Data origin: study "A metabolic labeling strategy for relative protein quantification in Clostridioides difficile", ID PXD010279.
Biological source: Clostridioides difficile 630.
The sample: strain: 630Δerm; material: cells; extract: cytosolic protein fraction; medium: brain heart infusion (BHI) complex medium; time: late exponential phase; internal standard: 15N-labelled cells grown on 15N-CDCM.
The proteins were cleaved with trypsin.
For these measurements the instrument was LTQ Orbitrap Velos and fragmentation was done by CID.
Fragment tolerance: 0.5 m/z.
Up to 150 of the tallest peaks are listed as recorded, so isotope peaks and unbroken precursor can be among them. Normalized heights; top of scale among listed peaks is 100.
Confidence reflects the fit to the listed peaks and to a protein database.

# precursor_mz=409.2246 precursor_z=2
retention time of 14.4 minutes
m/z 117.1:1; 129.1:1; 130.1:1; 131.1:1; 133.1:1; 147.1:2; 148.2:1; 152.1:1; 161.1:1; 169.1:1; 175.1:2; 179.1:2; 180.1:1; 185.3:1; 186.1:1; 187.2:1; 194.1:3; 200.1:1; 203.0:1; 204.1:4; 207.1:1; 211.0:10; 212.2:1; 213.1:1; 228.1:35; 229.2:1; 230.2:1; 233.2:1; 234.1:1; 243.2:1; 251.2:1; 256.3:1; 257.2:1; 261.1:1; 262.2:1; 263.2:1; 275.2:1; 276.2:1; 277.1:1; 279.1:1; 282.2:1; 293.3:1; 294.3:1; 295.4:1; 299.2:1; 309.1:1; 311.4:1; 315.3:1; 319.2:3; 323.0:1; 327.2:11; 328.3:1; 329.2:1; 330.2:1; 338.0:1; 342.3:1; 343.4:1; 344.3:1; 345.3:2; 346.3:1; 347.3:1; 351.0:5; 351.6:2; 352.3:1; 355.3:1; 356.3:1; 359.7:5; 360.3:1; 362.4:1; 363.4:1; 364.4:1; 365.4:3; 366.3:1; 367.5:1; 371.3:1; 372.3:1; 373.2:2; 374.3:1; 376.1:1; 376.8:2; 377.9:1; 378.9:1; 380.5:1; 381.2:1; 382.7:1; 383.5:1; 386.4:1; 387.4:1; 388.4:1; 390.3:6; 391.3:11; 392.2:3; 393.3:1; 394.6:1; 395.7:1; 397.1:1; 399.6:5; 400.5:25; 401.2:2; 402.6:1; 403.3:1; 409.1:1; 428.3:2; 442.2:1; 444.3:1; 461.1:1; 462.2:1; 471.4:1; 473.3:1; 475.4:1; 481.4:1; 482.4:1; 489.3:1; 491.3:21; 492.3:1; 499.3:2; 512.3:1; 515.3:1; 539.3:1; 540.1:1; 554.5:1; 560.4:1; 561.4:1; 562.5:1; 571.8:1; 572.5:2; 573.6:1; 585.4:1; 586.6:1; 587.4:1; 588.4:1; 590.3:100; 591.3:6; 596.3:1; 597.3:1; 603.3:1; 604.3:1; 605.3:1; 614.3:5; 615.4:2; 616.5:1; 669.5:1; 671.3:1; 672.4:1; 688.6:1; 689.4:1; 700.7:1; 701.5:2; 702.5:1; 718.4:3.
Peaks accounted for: y2 +GK (204.1), y3 +N[Deamidated] (319.2), y4 +A (390.3), y5 +T (491.3), y6 +V (590.3), y7 +Q (718.4), y7^2 (359.7), b2 +VQ (228.1), b3 +V (327.2), b6 +TAN[Deamidated] (614.3), y7-NH3 (701.5), b2-NH3 (211.0), prec-H2O^2 (400.5), y5 isotope (492.3), y6 isotope (591.3), b6 isotope (615.4), y7-NH3 isotope (702.5)
Candidate peptides:
#1 VQVTAN[Deamidated]GK [99%]
Monoisotopic mass: 816.4341 Da
Precursor error: +0.6 ppm
Intensity explained: 70%
Protein: 1,4-alpha-glucan branching enzyme (glgB, Q182L3)
Residues: 117-124
Taxon: Clostridioides difficile
Order taken from the database: G7-K8